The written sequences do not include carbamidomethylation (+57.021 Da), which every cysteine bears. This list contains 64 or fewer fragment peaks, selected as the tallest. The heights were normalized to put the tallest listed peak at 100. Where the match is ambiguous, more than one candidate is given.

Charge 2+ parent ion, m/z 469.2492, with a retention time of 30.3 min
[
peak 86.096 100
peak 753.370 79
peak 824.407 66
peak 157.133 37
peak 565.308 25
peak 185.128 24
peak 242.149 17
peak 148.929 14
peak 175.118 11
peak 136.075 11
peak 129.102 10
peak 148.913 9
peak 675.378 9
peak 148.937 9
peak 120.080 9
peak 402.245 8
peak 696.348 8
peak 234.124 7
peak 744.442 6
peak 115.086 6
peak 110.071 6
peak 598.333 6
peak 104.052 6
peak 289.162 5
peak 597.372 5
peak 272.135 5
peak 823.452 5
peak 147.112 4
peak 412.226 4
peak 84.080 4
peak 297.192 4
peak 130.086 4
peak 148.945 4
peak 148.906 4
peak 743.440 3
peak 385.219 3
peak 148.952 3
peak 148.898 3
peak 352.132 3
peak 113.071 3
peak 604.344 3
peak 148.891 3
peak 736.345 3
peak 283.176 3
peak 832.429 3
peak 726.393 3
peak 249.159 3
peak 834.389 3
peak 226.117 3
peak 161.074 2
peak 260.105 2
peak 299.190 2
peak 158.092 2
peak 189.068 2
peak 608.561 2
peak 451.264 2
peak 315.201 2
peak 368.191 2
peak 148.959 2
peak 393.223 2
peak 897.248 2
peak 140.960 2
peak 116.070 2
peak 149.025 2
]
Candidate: IAGMYINR
ID confidence: 0.99
Modified residues: none | Elemental formula: C41H68N12O11S | Backbone bonds with an ion: 7 of 7 | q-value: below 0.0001 | Taxon: Prevotella intermedia | Residues whose order the peaks leave open: none
Labelled peaks:
[
peak 86.096 100 "imm. L/I"
peak 753.370 79 "y6"
peak 824.407 66 "y7"
peak 157.133 37 "a2"
peak 565.308 25 "y4"
peak 185.128 24 "b2"
peak 242.149 17 "b3"
peak 148.929 14 "?"
peak 175.118 11 "y1"
peak 136.075 11 "imm. Y"
peak 129.102 10 "?"
peak 148.913 9 "?"
peak 675.378 9 "?"
peak 148.937 9 "?"
peak 120.080 9 "?"
peak 402.245 8 "y3"
peak 696.348 8 "y5"
peak 234.124 7 "?"
peak 744.442 6 "?"
peak 115.086 6 "?"
peak 110.071 6 "?"
peak 598.333 6 "?"
peak 104.052 6 "imm. M"
peak 289.162 5 "y2"
peak 597.372 5 "?"
peak 272.135 5 "y2-NH3"
peak 823.452 5 "?"
peak 147.112 4 "?"
peak 412.226 4 "?"
peak 84.080 4 "?"
peak 297.192 4 "?"
peak 130.086 4 "?"
peak 148.945 4 "?"
peak 148.906 4 "?"
peak 743.440 3 "?"
peak 385.219 3 "y3-NH3"
peak 148.952 3 "?"
peak 148.898 3 "?"
peak 352.132 3 "internal-GMY"
peak 113.071 3 "?"
peak 604.344 3 "?"
peak 148.891 3 "?"
peak 736.345 3 "y6-NH3"
peak 283.176 3 "?"
peak 832.429 3 "?"
peak 726.393 3 "?"
peak 249.159 3 "?"
peak 834.389 3 "?"
peak 226.117 3 "?"
peak 161.074 2 "internal-GM-CO"
peak 260.105 2 "internal-AGM"
peak 299.190 2 "?"
peak 158.092 2 "y1-NH3"
peak 189.068 2 "internal-GM"
peak 608.561 2 "?"
peak 451.264 2 "?"
peak 315.201 2 "?"
peak 368.191 2 "?"
peak 148.959 2 "?"
peak 393.223 2 "?"
peak 897.248 2 "?"
peak 140.960 2 "?"
peak 116.070 2 "?"
peak 149.025 2 "?"
]

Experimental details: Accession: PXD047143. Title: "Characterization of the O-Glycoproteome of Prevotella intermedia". Material from Prevotella intermedia ATCC 25611 = DSM 20706 was analysed. Experimental condition: strain: ATCC 25611. For digestion, trypsin was used. Acquisition was done on Orbitrap Fusion Lumos.